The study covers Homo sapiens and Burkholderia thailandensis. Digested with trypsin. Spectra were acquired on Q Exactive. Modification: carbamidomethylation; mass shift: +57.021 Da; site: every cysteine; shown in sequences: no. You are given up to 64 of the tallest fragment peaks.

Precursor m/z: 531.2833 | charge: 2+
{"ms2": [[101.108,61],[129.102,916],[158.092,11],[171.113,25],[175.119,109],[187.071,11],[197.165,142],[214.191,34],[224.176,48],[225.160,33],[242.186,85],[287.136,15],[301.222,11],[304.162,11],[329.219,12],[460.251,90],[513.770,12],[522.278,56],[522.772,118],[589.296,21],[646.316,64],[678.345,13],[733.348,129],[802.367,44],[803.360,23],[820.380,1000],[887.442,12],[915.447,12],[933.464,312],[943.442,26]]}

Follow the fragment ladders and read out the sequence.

Since the precursor at m/z 531.2833 has charge 2+, its neutral mass is 1060.552 Da.

The y series is read from the C-terminus and starts from water plus a proton (19.018):
y1 175.119: +156.101 = R
y2 304.162: +129.043 = E
y(n) 460.251: +156.089 = a gap that fits R, or G + V (order open)
y(n) 589.296: +129.045 = E
y(n) 646.316: +57.020 = G
y(n) 733.348: +87.032 = S
y(n) 820.380: +87.032 = S
y(n) 933.464: +113.084 = L/I
Remaining mass between the last y ion and MH+: 128.10 = K

The b ladder begins at 1.007 (a proton) and is read from the N-terminus:
b2 242.186: +241.179 = a gap that fits K + L/I (order open)
b3 329.219: +87.033 = S
b(n) 887.442: +558.223 = a stretch that the mass alone does not identify
Gap from the last b ion to MH+ - H2O: 156.11 = R

Putting the steps together: KLSSGE<156.089>ER. This is not a full sequence. L is written for L/I.

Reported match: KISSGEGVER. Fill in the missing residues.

Gap 156.089 -> GV (156.090)
The peptide's calculated mass is 1060.551 Da.

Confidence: confident
Annotated peaks:
175.12,y1
304.16,y2
460.25,y4
589.30,y5
646.32,y6
733.35,y7
820.38,y8
933.46,y9
242.19,b2
329.22,b3
887.44,b9
158.09,y1-NH3
287.14,y2-NH3
802.37,y8-H2O
803.36,y8-NH3
915.45,y9-H2O
224.18,b2-H2O
225.16,b2-NH3
101.11,a1
214.19,a2
301.22,a3
522.28,p-H2O²⁺
522.77,p-NH3²⁺
187.07,int(GE)